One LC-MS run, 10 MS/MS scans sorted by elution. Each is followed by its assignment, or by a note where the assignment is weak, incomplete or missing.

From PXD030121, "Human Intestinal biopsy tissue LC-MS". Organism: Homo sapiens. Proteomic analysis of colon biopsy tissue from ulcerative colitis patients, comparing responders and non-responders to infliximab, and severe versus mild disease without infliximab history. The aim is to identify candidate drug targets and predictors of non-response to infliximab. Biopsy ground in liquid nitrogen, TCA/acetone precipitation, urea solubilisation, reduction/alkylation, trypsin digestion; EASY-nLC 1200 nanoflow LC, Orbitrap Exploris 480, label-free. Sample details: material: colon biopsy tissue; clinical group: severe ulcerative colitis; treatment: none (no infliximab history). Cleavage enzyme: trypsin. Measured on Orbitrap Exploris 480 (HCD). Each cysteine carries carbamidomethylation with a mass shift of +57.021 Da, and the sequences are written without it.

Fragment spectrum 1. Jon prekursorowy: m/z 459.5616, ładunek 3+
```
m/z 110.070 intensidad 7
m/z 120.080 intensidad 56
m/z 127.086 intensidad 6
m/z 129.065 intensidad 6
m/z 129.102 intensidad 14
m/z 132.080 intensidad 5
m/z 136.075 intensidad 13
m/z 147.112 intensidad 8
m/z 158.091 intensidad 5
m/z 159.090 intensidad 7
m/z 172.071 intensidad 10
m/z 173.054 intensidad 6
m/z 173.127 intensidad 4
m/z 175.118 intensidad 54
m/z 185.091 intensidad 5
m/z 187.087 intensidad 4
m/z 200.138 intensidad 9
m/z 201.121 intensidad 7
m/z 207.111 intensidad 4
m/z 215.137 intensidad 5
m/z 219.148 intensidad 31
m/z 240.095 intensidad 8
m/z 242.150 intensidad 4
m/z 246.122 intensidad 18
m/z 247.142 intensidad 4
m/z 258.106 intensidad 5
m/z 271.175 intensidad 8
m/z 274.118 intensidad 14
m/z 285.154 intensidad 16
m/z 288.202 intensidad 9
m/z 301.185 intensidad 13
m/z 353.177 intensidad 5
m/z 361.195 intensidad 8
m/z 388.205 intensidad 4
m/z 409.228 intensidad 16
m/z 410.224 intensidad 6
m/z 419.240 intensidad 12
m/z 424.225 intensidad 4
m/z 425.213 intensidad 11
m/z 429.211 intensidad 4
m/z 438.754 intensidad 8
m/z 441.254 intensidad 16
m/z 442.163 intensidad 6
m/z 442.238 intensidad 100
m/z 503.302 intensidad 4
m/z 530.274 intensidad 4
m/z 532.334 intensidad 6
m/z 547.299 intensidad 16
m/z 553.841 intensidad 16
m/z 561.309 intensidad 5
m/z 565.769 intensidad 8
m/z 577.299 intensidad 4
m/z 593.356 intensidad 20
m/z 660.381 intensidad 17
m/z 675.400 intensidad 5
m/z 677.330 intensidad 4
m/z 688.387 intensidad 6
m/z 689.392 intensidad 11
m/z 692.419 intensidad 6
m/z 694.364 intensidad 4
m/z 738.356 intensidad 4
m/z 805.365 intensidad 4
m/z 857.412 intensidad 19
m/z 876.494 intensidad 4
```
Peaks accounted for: none
Matches: no reliable match

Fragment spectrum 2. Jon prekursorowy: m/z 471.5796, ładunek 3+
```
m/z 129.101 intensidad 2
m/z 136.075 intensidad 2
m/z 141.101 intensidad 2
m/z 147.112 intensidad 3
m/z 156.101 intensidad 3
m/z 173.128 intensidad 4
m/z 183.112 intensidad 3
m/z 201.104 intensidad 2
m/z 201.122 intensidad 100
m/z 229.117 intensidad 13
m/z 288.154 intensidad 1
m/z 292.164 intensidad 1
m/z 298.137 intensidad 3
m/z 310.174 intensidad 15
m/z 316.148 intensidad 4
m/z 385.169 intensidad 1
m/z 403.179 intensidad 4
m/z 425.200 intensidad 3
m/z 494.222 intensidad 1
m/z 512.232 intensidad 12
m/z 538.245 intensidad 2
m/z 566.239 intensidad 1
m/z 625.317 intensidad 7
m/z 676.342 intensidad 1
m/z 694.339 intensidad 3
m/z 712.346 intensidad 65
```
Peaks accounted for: none
Matches: no reliable match

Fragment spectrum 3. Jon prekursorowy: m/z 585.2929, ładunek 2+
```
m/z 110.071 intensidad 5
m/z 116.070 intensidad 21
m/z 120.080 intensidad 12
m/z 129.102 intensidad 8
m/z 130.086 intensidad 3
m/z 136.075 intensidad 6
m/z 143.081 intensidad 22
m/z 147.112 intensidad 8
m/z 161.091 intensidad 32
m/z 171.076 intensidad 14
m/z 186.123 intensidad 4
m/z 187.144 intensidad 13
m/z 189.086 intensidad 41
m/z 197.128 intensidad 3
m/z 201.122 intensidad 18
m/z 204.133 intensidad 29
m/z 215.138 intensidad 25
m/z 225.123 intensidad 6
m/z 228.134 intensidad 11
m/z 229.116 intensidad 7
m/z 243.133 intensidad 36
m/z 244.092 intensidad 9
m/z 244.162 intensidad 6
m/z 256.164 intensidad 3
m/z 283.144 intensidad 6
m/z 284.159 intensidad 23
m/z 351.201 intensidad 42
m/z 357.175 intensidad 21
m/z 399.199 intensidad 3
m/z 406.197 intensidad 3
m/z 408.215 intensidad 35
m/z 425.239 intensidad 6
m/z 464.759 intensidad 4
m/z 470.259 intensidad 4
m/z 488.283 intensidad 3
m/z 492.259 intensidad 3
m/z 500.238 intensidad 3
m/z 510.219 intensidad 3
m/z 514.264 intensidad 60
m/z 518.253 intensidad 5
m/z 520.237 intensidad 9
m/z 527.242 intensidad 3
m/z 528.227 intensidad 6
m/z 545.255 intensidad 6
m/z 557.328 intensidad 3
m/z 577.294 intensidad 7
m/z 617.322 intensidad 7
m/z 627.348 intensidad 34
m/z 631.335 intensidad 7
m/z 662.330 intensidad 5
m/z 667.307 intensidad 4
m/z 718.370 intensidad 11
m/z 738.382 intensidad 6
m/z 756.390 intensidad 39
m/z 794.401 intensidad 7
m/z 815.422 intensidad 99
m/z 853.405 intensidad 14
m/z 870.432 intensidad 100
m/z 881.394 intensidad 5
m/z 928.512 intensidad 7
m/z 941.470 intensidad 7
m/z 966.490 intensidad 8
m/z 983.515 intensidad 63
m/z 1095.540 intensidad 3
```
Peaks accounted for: 147.112 = y1; 518.253 = y4; 631.335 = y5; 794.401 = y6; 941.470 = y7; 229.116 = b2; 129.102 = y1-H2O; 130.086 = y1-NH3; 500.238 = y4-H2O; 201.122 = a2; 120.080 = immonium F; 136.075 = immonium Y
Matches:
#1 DIFYIENQK [80%]

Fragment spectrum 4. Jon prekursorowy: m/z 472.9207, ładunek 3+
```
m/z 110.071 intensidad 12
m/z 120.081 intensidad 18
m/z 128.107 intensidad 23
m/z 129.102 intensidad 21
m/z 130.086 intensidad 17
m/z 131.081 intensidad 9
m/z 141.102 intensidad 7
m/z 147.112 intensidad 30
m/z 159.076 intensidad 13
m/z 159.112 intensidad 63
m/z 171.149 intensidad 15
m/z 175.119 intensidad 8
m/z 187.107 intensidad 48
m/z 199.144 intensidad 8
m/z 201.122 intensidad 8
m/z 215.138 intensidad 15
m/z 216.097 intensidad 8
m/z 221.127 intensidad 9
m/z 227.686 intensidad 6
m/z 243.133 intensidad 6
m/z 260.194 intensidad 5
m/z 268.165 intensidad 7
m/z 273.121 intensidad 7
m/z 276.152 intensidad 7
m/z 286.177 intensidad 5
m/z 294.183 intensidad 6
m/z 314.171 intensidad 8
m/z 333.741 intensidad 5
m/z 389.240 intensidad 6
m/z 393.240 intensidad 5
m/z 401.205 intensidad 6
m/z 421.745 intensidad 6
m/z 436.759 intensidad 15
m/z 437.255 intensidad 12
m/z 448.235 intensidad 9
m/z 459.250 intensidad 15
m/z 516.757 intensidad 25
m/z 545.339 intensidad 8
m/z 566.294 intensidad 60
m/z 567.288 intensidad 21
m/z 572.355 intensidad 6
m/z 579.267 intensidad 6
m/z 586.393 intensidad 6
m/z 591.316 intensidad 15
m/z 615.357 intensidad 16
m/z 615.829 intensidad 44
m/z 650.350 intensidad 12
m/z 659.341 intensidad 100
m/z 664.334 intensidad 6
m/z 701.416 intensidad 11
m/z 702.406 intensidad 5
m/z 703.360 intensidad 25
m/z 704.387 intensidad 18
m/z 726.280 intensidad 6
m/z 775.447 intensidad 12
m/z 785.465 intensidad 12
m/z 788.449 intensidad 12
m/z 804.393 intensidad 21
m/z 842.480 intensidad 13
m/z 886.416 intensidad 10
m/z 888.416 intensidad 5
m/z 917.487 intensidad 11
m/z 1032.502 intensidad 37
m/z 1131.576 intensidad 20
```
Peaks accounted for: 175.119 = y1; 788.449 = y7; 1032.502 = y9; 516.757 = y9(2+); 1131.576 = y10; 566.294 = y10(2+); 615.829 = y11(2+); 659.341 = y12(2+); 187.107 = b2; 286.177 = b3; 268.165 = b3-H2O; 159.112 = a2; 171.149 = int. VV-CO; 199.144 = int. VV; 201.122 = int. LS
Matches:
#1 VSVVEDGGLSWLR [40%]

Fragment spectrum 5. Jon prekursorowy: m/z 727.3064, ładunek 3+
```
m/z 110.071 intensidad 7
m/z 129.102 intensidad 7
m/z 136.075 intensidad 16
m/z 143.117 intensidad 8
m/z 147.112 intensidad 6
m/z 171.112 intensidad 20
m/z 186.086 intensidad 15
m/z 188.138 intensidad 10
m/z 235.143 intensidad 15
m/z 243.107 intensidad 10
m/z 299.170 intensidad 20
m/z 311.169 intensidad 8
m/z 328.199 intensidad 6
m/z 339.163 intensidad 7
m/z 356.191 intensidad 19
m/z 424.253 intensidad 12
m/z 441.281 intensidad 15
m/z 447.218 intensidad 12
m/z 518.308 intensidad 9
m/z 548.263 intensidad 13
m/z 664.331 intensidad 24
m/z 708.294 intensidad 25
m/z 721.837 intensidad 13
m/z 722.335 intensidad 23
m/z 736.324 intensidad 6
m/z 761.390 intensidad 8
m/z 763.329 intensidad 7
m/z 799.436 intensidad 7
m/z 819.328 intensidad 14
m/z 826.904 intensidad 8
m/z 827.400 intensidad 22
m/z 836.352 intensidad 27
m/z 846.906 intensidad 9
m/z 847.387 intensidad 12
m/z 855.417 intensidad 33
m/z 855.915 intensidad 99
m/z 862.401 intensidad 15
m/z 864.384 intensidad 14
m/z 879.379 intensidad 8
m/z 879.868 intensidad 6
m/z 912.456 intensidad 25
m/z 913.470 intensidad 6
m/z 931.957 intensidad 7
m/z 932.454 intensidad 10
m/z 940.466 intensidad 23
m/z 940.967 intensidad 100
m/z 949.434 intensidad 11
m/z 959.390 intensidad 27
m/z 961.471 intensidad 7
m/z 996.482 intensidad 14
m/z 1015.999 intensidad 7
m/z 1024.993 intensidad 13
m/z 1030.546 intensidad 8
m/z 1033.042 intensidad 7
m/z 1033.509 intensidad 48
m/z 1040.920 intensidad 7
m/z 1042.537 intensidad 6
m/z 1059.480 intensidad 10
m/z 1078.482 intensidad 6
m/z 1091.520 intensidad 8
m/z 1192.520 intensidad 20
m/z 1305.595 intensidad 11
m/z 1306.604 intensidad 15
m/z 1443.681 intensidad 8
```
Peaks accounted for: none
Matches: not identified
Seems to contain ions of: LGQGIGPIHLNEIQCTGNEK, charge 3, m/z 726.70; its peaks: 147.112 = y1; 171.112 = b2; 299.170 = b3; 356.191 = b4; 447.218 = y4; 708.294 = y6; 836.352 = y7; 1078.482 = y9; 1192.520 = y10

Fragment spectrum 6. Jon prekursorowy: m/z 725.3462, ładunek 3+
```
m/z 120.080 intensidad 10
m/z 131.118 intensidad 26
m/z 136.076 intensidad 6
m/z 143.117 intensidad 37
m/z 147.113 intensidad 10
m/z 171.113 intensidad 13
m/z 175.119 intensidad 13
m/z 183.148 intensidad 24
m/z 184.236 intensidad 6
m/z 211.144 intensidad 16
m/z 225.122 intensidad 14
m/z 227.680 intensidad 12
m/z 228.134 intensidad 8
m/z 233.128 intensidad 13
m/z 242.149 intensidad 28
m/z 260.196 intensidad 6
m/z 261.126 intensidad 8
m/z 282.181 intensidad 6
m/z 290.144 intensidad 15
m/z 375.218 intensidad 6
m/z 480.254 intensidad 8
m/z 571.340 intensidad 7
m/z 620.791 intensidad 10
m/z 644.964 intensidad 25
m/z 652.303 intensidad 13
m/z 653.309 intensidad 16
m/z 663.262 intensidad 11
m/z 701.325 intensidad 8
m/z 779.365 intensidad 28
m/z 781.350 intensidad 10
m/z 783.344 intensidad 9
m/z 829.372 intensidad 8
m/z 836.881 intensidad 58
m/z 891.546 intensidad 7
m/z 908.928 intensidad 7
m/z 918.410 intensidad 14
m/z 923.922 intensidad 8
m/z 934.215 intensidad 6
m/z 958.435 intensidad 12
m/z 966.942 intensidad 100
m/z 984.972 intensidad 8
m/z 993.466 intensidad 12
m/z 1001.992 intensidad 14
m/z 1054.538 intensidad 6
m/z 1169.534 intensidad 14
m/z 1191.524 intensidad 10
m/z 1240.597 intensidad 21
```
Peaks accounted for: none
Matches: unassigned

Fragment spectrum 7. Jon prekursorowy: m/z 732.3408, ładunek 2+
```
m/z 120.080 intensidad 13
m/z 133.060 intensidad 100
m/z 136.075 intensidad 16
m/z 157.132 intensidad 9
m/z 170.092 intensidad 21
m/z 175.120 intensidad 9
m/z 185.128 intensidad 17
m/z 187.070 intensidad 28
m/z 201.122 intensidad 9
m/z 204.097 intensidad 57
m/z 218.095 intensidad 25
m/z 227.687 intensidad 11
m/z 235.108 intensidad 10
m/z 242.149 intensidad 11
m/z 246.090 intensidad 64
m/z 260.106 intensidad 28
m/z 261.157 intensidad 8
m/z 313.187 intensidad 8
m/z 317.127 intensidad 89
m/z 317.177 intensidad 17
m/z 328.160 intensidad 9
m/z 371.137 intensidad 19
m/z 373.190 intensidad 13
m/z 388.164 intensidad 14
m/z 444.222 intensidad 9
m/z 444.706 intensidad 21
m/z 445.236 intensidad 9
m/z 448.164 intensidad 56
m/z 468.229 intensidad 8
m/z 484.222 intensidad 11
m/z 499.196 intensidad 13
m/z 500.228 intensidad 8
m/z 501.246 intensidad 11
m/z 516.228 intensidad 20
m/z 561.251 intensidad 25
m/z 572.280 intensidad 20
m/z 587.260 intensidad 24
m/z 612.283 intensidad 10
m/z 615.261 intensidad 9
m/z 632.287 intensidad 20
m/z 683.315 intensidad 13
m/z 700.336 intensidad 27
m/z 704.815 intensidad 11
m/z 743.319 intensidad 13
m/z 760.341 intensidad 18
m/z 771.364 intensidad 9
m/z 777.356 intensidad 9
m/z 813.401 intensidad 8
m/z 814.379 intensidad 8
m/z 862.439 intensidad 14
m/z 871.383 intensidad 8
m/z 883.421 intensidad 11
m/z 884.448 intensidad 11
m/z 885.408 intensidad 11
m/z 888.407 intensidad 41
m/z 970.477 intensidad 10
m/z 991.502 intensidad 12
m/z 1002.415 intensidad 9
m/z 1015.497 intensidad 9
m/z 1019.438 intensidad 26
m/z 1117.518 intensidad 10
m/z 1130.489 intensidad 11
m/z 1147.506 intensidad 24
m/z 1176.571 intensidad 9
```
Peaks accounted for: none
Matches: unassigned

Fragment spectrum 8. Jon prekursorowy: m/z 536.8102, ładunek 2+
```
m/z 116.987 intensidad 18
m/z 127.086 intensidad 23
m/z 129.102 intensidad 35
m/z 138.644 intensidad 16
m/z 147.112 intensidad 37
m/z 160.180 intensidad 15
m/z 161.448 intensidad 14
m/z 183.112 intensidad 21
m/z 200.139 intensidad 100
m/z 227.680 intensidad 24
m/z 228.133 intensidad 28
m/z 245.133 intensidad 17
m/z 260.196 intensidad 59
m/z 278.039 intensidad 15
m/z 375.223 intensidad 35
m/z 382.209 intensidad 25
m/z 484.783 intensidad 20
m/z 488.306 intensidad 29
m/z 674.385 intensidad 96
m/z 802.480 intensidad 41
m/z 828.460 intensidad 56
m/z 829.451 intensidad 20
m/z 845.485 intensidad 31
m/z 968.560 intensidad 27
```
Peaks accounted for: none
Matches: unassigned

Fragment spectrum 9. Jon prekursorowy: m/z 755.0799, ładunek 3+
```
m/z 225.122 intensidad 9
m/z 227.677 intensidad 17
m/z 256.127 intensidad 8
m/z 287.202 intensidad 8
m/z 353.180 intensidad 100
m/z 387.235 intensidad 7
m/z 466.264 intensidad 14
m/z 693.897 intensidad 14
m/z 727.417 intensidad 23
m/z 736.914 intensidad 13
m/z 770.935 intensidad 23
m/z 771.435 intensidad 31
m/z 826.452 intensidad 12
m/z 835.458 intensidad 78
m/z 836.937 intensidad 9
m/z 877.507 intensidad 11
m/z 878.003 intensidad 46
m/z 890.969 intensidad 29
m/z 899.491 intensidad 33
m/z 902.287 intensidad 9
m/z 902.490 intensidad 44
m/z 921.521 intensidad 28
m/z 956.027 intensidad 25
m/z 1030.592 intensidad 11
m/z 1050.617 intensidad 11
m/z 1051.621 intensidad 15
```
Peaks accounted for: none
Matches: no peptide assigned

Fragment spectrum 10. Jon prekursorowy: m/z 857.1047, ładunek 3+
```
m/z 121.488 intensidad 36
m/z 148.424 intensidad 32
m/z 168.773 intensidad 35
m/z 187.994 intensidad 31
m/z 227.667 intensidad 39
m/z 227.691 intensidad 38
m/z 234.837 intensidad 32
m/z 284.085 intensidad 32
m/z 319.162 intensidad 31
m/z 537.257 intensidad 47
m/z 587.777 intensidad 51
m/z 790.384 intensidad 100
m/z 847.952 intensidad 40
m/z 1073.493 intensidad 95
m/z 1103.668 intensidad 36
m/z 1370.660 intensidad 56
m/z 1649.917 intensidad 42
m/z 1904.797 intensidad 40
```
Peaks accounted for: none
Matches: no confident match